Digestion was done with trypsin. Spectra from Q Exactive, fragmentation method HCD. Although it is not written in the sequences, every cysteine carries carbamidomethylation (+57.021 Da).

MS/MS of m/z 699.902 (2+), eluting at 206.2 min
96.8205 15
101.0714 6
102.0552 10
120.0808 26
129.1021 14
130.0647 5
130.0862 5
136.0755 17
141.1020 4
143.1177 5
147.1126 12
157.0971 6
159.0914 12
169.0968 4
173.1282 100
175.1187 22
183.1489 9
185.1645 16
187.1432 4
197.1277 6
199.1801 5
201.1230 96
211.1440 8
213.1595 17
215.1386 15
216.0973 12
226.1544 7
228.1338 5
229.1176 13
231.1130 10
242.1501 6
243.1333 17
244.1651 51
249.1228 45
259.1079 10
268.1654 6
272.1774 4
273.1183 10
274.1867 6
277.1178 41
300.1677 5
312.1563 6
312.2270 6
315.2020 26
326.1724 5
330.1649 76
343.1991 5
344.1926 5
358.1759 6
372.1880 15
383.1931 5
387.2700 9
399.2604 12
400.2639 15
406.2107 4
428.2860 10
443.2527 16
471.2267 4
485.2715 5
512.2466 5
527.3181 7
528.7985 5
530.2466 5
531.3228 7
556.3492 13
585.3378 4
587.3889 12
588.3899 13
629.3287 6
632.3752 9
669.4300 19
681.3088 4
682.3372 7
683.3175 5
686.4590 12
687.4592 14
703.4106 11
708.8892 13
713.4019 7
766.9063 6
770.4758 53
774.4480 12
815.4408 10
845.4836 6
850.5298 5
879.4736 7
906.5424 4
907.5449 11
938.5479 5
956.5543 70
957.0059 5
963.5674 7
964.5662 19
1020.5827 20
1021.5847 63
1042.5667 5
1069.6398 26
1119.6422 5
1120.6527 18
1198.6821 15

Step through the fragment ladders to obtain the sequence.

Given a precursor m/z of 699.902 and a charge of 2+, the neutral mass equals 1397.789 Da.

Reading from the C-terminal end, the y series starts at water plus a proton (19.018):
y1 147.1126: +128.0948 = K
y2 244.1651: +97.0525 = P
y3 315.2020: +71.0369 = A
y4 428.2860: +113.0840 = L/I
y5 556.3492: +128.0632 = Q
y6 669.4300: +113.0808 = L/I
y7 770.4758: +101.0458 = T
y8 956.5543: +186.0785 = W
y9 1069.6398: +113.0855 = L/I
y10 1198.6821: +129.0423 = E
Going from the last y ion to the whole peptide (MH+): 200.11 = possibly L/I + S, or T + V

b fragments, read from the N-terminus, starting with one proton (1.007):
b2 201.1230: +200.1157 = possibly L/I + S, or T + V
b3 330.1649: +129.0419 = E
b4 443.2527: +113.0878 = L/I
b5 629.3287: +186.0760 = W

Partial sequence: [gap 200.1157]ELWTLQLAPK. I and L are not distinguished.

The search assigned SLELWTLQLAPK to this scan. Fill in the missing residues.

200.1157: SL, 200.116 by calculation
The whole peptide comes to 1397.792 Da, against 1397.789 measured.

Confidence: 0.99
Annotated peaks: 101.0714 imm. Q | 102.0552 imm. E | 129.1021 y1-H2O | 130.0862 y1-NH3 | 141.1020 internal AP-CO | 147.1126 y1 | 159.0914 imm. W | 169.0968 internal AP | 173.1282 a2 | 187.1432 internal TL-CO | 197.1277 internal TL-H2O | 201.1230 b2 | 215.1386 internal TL | 226.1544 y2-H2O | 242.1501 internal LQ | 243.1333 internal LE | 244.1651 y2 | 272.1774 internal LW-CO | 300.1677 internal LW | 312.1563 b3-H2O | 315.2020 y3 | 330.1649 b3 | 343.1991 internal TLQ | 428.2860 y4 | 443.2527 b4 | 556.3492 y5 | 629.3287 b5 | 669.4300 y6 | 770.4758 y7 | 938.5479 y8-H2O | 956.5543 y8 | 1069.6398 y9 | 1198.6821 y10
Probable second peptide in the scan: EFVGGGYVTVLVR, 2+, precursor 698.38. Ions: 175.1187 y1 | 274.1867 y2 | 277.1178 b2 | 387.2700 y3 | 587.3889 y5 | 686.4590 y6 | 906.5424 y8 | 963.5674 y9 | 1020.5827 y10